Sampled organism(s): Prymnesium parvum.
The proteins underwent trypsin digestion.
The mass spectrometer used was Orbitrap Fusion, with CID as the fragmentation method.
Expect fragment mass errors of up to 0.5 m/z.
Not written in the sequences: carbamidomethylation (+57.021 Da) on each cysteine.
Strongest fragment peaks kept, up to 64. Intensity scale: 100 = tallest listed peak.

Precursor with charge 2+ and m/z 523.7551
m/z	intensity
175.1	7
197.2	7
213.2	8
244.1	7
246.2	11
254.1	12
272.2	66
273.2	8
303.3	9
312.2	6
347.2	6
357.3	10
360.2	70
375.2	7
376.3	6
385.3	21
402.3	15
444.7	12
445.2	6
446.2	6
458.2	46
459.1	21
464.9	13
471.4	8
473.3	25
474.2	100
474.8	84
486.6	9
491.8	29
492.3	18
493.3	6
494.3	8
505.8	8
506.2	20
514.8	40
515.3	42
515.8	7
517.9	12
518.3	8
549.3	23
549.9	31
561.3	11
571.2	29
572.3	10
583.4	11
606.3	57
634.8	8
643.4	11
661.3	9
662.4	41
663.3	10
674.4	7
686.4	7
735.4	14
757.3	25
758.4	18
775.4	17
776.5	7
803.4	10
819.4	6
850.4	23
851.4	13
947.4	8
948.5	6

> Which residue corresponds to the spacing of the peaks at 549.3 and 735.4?
With a residue mass of 186.1, tryptophan (W) matches the gap of 186.1.

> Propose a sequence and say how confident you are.
VPDWM[Oxidation]LNR (99%)

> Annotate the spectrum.
y7(2+) 474.2, y2-NH3 272.2, prec-H2O(2+) 514.8, y6 850.4, y4 549.3, y3-NH3 385.3, y3 402.3, y5 735.4, y6 isotope 851.4, y7 947.4, b2 197.2, y1 175.1, b3 312.2, y7 isotope 948.5

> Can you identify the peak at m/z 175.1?
m/z: 175.1 | Ion: y1 | Description: the last residue (R), charge 1+